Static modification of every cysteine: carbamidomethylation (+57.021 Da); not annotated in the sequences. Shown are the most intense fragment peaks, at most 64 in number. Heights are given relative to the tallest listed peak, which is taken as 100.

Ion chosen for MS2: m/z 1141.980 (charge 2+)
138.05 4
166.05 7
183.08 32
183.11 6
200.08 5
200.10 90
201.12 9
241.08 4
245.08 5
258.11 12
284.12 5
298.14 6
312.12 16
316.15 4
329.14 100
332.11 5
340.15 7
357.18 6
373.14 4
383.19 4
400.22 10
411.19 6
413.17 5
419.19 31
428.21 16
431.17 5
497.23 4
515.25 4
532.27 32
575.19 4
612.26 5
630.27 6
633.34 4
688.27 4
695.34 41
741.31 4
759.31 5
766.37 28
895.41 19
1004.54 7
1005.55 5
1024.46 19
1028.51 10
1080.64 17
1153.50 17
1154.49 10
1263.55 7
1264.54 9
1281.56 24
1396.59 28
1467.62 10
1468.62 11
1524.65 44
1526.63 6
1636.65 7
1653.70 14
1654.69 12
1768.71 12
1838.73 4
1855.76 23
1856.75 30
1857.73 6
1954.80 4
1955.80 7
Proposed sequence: AQEVSDEGADQEEEAYLRED, probability 0.99
Mods: none
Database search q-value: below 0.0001
From protein: Diablo IAP-binding mitochondrial protein (Diablo, Q9JIQ3)
Taxon: Mus musculus
Interpreted peaks:
b2-NH3: 183.08
b2: 200.10
y2-H2O: 245.08
int(QE): 258.11
int(EVS-H2O): 298.14
b3-NH3: 312.12
int(EVS): 316.15
b3: 329.14
int(SDE): 332.11
int(QEV): 357.18
int(DQE): 373.14
a4: 400.22
b4-NH3: 411.19
y3: 419.19
b4: 428.21
int(EVSD): 431.17
b5-H2O: 497.23
b5: 515.25
y4: 532.27
b6-H2O: 612.26
b6: 630.27
y5: 695.34
b7-H2O: 741.31
b7: 759.31
y6: 766.37
y7: 895.41
y8: 1024.46
y9: 1153.50
y10-H2O: 1263.55
y10-NH3: 1264.54
y10: 1281.56
y11: 1396.59
y12: 1467.62
y12 isotope: 1468.62
y13: 1524.65
y14-NH3: 1636.65
y15: 1768.71
y16-NH3: 1838.73
y16: 1855.76
y16 isotope: 1856.75
y17: 1954.80
y17 isotope: 1955.80

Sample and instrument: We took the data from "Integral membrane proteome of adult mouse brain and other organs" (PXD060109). Source organism: Mus musculus. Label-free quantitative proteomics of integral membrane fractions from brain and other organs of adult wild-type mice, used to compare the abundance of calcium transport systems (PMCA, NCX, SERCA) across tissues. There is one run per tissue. Sample details: genotype: wild type; material: heart; extract: integral membrane fraction (carbonate-extracted); time: adult. Proteins were proteolysed with trypsin.